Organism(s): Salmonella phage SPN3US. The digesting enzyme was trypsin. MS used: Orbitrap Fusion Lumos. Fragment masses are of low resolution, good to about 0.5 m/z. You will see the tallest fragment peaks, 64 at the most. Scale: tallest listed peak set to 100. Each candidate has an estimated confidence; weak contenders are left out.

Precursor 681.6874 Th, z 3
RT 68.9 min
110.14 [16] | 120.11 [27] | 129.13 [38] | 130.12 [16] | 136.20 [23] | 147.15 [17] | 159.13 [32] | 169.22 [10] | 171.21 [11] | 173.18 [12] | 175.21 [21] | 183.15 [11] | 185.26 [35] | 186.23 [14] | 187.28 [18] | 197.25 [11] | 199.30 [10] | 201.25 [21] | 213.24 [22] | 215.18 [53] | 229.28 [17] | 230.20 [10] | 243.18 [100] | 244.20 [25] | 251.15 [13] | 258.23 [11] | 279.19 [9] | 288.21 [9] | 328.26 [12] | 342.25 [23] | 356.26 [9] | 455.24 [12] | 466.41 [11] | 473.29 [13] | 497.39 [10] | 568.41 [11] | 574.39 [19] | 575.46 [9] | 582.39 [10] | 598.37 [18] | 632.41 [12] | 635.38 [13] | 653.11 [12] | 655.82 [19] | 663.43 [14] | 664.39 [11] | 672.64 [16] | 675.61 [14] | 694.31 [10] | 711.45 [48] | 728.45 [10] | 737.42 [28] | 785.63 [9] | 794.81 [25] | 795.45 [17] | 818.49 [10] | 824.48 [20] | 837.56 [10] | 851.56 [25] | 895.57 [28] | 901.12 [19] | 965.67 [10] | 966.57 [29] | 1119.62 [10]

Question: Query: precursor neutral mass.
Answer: Take the m/z, subtract 1.00728, multiply what remains by 3, and you get 2042.040 Da.

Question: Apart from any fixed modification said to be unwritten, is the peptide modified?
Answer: No.

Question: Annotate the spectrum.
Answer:
- 243.18: b2
- 215.18: a2
- 711.45: y6
- 966.57: y9
- 737.42: y13^2
- 895.57: y8
- 851.56: y15^2
- 136.20: Imm-Y
- 342.25: b3
- 175.21: y1
- 824.48: y7
- 574.39: y5
- 901.12: y16^2
- 655.82: y12^2
- 598.37: y11^2
- 110.14: Imm-H
- 473.29: y4
- 455.24: b4 or y4-H2O
- 965.67: y17^2
- 356.26: y6^2
- 575.46: y5 isotope
- 288.21: y2

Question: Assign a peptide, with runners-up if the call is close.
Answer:
1) LEVLDYDTQAAIHTGQIR | firm, 99%

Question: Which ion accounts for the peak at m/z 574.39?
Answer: The peak at m/z 574.39 comes from y5, that is, the last 5 residues (TGQIR), charge 1+.